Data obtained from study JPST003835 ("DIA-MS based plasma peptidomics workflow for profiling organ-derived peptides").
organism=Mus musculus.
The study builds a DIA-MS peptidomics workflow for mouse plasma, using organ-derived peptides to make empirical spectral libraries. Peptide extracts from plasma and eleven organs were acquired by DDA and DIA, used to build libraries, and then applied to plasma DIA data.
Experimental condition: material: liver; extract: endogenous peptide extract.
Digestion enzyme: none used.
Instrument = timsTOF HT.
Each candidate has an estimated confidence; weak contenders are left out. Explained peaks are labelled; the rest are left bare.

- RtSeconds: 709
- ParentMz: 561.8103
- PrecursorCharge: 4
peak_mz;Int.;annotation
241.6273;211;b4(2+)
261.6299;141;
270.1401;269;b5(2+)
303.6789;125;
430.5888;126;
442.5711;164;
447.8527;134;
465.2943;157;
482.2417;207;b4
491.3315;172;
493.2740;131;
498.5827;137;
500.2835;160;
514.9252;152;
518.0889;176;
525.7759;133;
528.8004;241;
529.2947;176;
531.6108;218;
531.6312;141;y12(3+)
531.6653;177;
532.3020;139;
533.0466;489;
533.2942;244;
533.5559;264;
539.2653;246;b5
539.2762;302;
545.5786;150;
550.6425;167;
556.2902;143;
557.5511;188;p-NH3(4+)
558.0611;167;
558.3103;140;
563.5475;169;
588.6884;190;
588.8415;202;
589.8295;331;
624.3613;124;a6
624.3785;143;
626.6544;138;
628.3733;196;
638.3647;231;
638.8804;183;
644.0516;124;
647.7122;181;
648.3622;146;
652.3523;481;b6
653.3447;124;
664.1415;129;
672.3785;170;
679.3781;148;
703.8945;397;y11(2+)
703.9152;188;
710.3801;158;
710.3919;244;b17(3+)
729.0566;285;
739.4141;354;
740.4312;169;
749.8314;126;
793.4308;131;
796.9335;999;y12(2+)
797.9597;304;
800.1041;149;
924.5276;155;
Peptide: RPNNGIWIKLKRRHEDDP (0.90)
PTMs: none; Elemental formula: C98H158N34O27; Monoisotopic mass: 2243.2036 Da; Explained intensity: 26%; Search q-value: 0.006; Neutral mass: 2243.212 Da